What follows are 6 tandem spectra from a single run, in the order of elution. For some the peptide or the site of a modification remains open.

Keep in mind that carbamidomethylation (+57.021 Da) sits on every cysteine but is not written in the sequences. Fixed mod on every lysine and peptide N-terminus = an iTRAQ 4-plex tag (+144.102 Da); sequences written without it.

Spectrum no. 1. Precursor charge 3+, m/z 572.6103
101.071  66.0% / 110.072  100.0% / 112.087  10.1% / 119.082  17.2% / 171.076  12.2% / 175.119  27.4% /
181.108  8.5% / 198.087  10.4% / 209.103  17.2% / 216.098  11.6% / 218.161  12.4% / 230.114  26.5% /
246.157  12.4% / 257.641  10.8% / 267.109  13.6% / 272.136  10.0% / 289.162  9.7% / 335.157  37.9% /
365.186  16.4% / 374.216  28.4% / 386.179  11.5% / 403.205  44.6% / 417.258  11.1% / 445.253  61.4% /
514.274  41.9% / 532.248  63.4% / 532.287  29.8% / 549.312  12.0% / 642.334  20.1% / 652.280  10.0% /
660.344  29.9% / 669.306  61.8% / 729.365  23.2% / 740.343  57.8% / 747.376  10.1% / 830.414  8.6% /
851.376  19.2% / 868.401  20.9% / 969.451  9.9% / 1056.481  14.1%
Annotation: 101.071 (immonium Q) | 110.072 (immonium H) | 112.087 (immonium R-NH3) | 175.119 (y1) | 181.108 (internal AH-CO) | 198.087 (internal SQ-H2O) | 209.103 (internal AH) | 216.098 (internal SQ) | 218.161 (a1) | 230.114 (internal TQ) | 246.157 (b1) | 267.109 (internal HE) | 272.136 (y2-NH3) | 289.162 (y2) | 335.157 (y5++) | 374.216 (b2) | 386.179 (y3-NH3) | 403.205 (y3) | 417.258 (a3) | 445.253 (b3) | 514.274 (b4-H2O) | 532.248 (y4) | 532.287 (b4) | 642.334 (b5-H2O) | 652.280 (y5-NH3) | 660.344 (b5) | 669.306 (y5) | 729.365 (b6-H2O) | 740.343 (y6) | 747.376 (b6) | 830.414 (b7-H2O) | 851.376 (y7-NH3) | 868.401 (y7) | 969.451 (y8) | 1056.481 (y9)
Proposed sequence: TQASQSTQAHENNR
Probability: 0.99
Molecular formula: C64[13C]3H110N25[15N]O27
Cleavages seen: 13 of 13

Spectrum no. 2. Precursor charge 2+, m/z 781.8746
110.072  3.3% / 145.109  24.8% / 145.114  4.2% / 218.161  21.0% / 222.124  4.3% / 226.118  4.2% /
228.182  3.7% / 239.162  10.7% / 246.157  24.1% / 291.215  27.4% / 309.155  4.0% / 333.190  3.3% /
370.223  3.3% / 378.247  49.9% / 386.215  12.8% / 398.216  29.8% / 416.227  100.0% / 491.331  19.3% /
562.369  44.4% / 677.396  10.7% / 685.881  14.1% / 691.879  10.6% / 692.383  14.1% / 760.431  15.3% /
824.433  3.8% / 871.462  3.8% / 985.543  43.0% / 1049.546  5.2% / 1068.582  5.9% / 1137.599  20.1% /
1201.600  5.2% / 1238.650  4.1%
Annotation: 145.109 (whole tag) | 218.161 (a1) | 226.118 (internal PQ) | 246.157 (b1) | 291.215 (y1) | 333.190 (b2) | 378.247 (y2) | 416.227 (b3-H3PO4) | 491.331 (y3) | 562.369 (y4) | 677.396 (y5) | 760.431 (y6-CH4SO) | 824.433 (y6) | 985.543 (y8-CH4SO) | 1049.546 (y8)
Proposed sequence: TST(+79.97)PQM(+15.99)DALSK
Probability: 0.98
Molecular formula: C56[13C]6H108N15[15N]2O25PS
Cleavages seen: 9 of 10

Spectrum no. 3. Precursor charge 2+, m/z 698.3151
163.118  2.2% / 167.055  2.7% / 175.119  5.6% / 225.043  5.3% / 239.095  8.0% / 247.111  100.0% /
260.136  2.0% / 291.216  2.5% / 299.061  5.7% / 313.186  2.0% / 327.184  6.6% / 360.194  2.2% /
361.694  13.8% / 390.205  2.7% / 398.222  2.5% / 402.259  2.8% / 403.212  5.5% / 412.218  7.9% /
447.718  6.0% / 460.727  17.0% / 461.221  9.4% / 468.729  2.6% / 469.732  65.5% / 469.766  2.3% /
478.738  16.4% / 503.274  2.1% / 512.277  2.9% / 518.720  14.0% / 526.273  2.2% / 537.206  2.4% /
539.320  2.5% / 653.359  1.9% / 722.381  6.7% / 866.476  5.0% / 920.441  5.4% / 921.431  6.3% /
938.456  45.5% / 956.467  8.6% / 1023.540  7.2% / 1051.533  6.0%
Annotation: 247.111 (y2) | 360.194 (y3) | 361.694 (b5-H3PO4++) | 402.259 (b2) | 412.218 (b6-H3PO4++) | 469.732 (b7-H3PO4++) | 518.720 (b7++) | 526.273 (b8-H3PO4++) | 539.320 (b3) | 653.359 (b4) | 722.381 (b5-H3PO4) | 938.456 (b7-H3PO4) | 1051.533 (b8-H3PO4)
Proposed sequence: TRHNS(+79.97)TDLPM
Probability: 0.98
Molecular formula: C51[13C]3H91N17[15N]O21PS
Cleavages seen: 5 of 9

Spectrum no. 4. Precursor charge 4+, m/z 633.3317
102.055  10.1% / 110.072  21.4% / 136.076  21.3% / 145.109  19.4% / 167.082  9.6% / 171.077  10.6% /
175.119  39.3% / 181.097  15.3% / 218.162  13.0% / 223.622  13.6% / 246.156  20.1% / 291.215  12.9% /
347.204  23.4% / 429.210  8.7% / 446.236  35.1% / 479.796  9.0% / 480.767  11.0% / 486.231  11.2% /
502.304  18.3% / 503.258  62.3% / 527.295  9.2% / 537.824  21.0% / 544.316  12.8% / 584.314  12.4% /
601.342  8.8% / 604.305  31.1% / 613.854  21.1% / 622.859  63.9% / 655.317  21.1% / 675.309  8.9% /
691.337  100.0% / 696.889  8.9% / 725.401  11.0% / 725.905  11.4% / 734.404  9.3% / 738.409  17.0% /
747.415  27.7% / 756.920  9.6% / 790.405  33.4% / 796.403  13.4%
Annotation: 145.109 (whole tag) | 175.119 (y1) | 218.162 (a1) | 223.622 (y4++) | 246.156 (b1) | 347.204 (b2) | 429.210 (y4-NH3) | 446.236 (y4) | 486.231 (y5-NH3) | 502.304 (b7++) | 503.258 (y5) | 527.295 (b4-H2O) | 537.824 (b8++) | 604.305 (y6) | 622.859 (b10-H3PO4++) | 691.337 (y7) | 790.405 (y8)
Proposed sequence: TTPTVSKATS(+79.97)PSTLVSTGPSSR
Probability: 0.80
Lower-ranked matches: TTPTVSKAT(+79.97)SPSTLVSTGPSSR, probability 0.15
Positional isomers that this scan does not fully resolve.

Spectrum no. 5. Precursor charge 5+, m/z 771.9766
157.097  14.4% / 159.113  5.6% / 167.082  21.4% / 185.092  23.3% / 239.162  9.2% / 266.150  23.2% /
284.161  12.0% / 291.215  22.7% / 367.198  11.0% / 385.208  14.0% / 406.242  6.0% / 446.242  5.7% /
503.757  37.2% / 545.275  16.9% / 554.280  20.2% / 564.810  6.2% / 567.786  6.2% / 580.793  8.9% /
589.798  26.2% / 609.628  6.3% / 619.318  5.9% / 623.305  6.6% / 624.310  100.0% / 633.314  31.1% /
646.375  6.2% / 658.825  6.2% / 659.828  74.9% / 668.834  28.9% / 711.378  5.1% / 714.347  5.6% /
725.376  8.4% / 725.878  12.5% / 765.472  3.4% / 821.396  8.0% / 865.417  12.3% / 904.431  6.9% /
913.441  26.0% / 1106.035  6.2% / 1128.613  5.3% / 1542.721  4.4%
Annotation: 157.097 (internal PS-CO) | 167.082 (internal PS-H2O) | 185.092 (internal PS) | 266.150 (internal VPS-H2O) | 284.161 (internal VPS) | 291.215 (y1) | 385.208 (internal PSVT) | 406.242 (y2) | 446.242 (b6++) | 503.757 (b7++) | 545.275 (b8-H2O++) | 554.280 (b8++) | 564.810 (y7++) | 580.793 (b9-H2O++) | 589.798 (b9++) | 624.310 (b10-H2O++) | 633.314 (b10++) | 646.375 (b3) | 659.828 (b11-H2O++) | 668.834 (b11++) | 714.347 (y10-H3PO4++) | 725.376 (b12++) | 725.878 (b12++ M+1) | 765.472 (y4) | 821.396 (y12-H3PO4++) | 913.441 (y14-H3PO4++) | 1128.613 (y7) | 1542.721 (y11-H3PO4)
Proposed sequence: NKDSASDTASAIVPSVTPSVDS(+79.97)DDESFSKDK
Probability: 0.98
Molecular formula: C148[13C]12H260N39[15N]4O64P
Cleavages seen: 12 of 30

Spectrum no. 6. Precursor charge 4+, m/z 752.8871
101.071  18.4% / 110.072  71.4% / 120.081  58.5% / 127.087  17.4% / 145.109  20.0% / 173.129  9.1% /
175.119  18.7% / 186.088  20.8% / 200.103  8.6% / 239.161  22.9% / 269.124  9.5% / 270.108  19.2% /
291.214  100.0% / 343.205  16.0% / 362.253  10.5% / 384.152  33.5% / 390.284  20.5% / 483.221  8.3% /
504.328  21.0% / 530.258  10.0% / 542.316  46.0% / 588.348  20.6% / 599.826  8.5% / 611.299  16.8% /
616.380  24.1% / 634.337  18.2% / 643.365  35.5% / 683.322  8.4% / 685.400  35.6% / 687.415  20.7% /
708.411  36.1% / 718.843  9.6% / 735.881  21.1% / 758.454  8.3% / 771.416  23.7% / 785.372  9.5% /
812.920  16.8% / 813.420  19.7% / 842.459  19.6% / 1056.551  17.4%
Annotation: 101.071 (immonium Q) | 110.072 (immonium H) | 145.109 (whole tag) | 186.088 (internal QG) | 200.103 (internal AQ) | 291.214 (y1) | 542.316 (y4) | 599.826 (b10-H3PO4++) | 611.299 (b9-H2O++) | 643.365 (y5) | 683.322 (b11-H2O++) | 687.415 (b4) | 718.843 (b12-H2O++) | 735.881 (b13-H3PO4++) | 771.416 (y6) | 842.459 (y7) | 1056.551 (y9)
Proposed sequence: WRSLGS(+79.97)LSQGSANATVLDVAQTGGHK
Probability: 0.45
Lower-ranked matches: WRSLGSLS(+79.97)QGSANATVLDVAQTGGHK, probability 0.30; WRS(+79.97)LGSLSQGSANATVLDVAQTGGHK, probability 0.10
Positional isomers that this scan does not fully resolve.

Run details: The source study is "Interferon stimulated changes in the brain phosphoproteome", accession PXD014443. Species sampled: Mus musculus. The sample: material: primary astrocytes; extract: singly phosphorylated peptides; fraction: 2. The digestion used trypsin. Spectrometer: Q Exactive.